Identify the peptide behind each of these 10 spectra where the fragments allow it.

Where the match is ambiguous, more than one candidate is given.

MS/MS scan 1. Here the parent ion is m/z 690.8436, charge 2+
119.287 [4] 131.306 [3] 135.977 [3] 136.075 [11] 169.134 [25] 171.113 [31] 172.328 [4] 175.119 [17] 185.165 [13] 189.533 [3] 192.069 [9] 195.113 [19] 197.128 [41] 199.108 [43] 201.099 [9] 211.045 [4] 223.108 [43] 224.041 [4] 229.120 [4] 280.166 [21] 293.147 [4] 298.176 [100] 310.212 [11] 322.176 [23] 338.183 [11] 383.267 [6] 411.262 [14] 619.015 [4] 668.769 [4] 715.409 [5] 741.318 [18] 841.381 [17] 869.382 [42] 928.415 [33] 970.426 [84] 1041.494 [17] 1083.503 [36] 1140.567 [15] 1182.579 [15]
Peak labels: nothing assigned
Shortlist: unassigned

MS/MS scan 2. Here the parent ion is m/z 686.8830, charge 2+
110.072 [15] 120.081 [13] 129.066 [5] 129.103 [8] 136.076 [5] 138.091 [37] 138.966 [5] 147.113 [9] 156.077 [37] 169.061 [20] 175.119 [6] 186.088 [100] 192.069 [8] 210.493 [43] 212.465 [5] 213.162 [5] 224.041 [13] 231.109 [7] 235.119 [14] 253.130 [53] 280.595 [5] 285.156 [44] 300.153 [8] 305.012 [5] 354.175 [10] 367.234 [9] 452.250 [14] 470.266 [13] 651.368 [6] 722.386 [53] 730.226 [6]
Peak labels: nothing assigned
Shortlist: no reliable match

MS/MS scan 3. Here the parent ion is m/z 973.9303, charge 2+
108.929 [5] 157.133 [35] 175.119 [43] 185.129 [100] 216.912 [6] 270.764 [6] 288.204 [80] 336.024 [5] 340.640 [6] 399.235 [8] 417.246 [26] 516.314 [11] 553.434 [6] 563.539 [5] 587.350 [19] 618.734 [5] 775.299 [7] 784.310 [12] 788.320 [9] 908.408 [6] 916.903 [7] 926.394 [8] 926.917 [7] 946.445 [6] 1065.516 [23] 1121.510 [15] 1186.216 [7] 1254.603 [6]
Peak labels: nothing assigned
Shortlist: unassigned

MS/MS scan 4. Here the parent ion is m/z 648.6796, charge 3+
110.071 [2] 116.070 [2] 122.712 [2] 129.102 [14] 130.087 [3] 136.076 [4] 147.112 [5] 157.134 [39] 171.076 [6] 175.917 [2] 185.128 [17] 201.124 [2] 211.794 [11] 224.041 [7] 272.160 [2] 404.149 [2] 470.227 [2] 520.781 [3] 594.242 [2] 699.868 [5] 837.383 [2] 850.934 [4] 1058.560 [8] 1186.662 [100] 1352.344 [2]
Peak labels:
ion	m/z
y1 +K	147.112
y11	1058.560
y12 +K	1186.662
b17^2	850.934
y1-H2O	129.102
y1-NH3	130.087
y11-H2O^2	520.781
int. IS	201.124
Shortlist:
  VSEDILTKISGSSSPQAPK (prob. 55%)

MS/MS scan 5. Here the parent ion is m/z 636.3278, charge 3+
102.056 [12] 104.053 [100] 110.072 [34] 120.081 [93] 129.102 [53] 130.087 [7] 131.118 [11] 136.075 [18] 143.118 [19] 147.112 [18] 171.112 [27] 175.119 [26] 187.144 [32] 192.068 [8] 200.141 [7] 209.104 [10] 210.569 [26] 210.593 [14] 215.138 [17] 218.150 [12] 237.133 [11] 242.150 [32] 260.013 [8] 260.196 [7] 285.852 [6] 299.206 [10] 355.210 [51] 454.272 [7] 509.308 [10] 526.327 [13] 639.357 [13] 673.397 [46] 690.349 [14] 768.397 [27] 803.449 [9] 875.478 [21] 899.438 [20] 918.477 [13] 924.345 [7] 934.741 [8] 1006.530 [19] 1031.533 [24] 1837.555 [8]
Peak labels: nothing assigned
Shortlist: unknown

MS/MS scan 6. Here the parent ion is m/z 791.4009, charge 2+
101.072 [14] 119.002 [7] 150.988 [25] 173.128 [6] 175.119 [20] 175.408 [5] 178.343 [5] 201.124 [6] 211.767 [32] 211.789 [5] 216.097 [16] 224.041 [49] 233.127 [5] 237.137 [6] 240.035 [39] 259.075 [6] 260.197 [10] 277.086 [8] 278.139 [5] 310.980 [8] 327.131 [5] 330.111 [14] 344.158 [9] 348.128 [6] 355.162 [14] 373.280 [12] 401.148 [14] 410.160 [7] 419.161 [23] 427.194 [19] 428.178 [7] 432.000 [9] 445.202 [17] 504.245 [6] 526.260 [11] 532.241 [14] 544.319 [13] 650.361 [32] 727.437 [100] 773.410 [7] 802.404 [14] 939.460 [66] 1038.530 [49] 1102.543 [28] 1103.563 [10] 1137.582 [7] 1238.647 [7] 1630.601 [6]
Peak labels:
ion	m/z
y1 +R	175.119
b2 +EM[+15.9949]	277.086
b3 +A	348.128
b4 +A	419.161
b2-H2O	259.075
b3-H2O	330.111
b4-CH4SO	355.162
b4-H2O	401.148
Shortlist:
  EM[+15.9949]AAVFGVSEK[+42.0106]TVR (prob. 55%)

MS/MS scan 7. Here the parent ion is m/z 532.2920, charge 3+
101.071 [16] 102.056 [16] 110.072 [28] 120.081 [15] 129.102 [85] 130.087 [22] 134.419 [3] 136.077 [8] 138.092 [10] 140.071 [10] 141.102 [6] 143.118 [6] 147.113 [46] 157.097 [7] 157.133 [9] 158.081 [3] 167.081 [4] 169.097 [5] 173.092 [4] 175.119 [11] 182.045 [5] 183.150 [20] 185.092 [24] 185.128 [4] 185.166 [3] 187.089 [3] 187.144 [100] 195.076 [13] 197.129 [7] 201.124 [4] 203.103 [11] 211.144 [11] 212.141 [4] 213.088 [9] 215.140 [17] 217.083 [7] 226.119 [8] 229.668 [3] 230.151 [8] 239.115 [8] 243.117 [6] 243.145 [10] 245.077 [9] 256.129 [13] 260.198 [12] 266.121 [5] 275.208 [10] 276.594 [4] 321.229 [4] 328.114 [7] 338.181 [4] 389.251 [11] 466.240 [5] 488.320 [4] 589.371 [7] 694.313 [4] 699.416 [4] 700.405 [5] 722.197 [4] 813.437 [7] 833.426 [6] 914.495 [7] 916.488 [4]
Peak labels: nothing assigned
Shortlist: no peptide assigned

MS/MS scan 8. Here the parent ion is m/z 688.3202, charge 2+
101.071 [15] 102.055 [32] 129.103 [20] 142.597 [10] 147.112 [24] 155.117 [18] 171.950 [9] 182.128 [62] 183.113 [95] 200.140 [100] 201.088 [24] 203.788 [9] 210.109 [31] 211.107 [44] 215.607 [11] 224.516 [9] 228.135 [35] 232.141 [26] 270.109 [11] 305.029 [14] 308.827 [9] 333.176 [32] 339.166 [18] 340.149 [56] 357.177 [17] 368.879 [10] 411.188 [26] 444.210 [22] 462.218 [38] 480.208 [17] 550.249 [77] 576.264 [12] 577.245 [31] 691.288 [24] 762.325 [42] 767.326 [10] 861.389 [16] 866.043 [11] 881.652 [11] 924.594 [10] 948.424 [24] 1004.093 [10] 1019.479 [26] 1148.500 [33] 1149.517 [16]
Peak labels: nothing assigned
Shortlist: no reliable match

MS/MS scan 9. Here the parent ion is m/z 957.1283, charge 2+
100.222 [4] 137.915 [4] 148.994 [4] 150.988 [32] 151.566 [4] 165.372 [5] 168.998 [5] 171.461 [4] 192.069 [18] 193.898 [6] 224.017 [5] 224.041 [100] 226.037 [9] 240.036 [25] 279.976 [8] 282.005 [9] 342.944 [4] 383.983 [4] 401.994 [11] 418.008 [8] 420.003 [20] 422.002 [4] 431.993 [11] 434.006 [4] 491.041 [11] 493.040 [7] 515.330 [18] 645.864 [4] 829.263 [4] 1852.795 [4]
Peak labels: nothing assigned
Shortlist: not identified

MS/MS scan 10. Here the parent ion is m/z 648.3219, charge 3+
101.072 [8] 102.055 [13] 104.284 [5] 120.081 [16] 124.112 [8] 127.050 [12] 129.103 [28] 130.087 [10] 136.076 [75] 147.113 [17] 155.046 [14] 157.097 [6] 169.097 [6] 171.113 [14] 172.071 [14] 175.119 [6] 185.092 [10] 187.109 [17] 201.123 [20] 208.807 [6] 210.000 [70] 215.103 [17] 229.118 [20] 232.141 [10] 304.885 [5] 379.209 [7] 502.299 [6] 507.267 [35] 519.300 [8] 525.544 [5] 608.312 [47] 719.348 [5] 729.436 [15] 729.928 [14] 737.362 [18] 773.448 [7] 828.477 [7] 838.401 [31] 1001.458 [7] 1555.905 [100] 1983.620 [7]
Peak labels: nothing assigned
Shortlist: unassigned

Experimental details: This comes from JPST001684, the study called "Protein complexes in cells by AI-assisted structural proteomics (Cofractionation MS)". The specimen is from Bacillus subtilis subsp. subtilis str. 168. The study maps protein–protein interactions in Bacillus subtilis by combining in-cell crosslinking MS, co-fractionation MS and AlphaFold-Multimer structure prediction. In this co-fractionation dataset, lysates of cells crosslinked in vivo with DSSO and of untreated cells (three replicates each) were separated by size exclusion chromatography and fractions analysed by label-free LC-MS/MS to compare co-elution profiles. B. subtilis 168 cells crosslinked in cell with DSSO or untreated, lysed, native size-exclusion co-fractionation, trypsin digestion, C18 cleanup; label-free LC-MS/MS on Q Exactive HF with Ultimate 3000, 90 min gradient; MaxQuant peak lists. enzyme=trypsin.